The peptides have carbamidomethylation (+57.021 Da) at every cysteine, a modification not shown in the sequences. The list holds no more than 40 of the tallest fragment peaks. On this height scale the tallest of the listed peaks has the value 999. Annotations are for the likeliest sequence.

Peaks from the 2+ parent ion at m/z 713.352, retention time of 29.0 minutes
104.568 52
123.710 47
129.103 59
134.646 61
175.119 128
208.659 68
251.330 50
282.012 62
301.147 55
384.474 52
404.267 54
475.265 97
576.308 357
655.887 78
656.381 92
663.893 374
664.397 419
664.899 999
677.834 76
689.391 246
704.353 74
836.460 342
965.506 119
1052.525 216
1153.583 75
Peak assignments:
y1 +R 175.119
y4 +GKD 475.265
y5 +T 576.308
y6 +I 689.391
y7 +F 836.460
y8 +E 965.506
y9 +S 1052.525
y10 +T 1153.583
y13++ +SGG 677.834
parent-H2O++ 704.353
Sequence: ASGGTSEFITGKDR [0.99]
Modifications: none | Chemical formula: C59H96N18O23 | Monoisotopic mass: 1424.6896 Da | Explained intensity: 41% | Backbone bonds with an ion: 9 of 13 | Source protein: von Willebrand factor A domain-containing protein 5A (VWA5A, O00534) | Protein's organism: Homo sapiens | Precursor neutral mass: 1424.689 Da | Stretches of unproven order: S2-G4, G11-D13

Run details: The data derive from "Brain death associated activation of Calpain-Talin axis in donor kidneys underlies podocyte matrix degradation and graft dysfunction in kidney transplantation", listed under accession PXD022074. Sampled organism(s): Homo sapiens. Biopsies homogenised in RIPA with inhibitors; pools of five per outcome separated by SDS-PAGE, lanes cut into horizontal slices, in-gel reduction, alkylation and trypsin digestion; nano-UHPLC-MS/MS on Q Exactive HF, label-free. Sample conditions: run type: fraction series; material: kidney cortex biopsy, pooled; fraction: gel slice 09. Enzymatic digestion was performed using trypsin. For these measurements the instrument was Q Exactive HF.